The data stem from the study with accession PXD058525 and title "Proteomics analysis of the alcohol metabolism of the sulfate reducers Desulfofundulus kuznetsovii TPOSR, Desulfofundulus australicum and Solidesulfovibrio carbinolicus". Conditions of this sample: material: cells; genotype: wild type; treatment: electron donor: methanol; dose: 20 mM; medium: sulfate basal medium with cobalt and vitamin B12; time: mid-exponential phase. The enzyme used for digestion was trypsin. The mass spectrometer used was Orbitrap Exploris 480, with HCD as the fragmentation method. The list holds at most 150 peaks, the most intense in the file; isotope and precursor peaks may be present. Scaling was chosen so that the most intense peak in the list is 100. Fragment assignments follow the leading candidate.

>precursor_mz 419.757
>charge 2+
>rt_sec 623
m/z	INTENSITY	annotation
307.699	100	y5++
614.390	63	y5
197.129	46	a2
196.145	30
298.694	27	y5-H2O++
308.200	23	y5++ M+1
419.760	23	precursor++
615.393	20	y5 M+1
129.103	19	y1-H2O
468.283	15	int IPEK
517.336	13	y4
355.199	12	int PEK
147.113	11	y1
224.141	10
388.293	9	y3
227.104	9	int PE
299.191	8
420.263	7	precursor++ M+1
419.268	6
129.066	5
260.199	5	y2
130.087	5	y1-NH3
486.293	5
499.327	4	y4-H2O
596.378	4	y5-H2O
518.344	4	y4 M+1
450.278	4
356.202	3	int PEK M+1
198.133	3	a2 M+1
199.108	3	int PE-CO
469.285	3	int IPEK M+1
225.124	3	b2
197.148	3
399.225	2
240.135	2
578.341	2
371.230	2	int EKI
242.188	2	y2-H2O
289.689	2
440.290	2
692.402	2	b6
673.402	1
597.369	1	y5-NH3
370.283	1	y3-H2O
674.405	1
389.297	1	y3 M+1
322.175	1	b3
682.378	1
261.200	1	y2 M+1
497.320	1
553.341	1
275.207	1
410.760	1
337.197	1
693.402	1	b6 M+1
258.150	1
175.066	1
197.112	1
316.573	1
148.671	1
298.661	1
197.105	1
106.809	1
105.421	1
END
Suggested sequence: (-17.03)-QIPEKIK
Estimated confidence: 99%
Chemical formula: C39H67N9O11 | Calculated monoisotopic mass: 837.4960 Da | Explained intensity: 82% | Protein: L-threonine dehydrogenase (C3Y92_00550, A0A4P6HFU0) | Residues: 25-31 | Stretches of unproven order: Q1-I2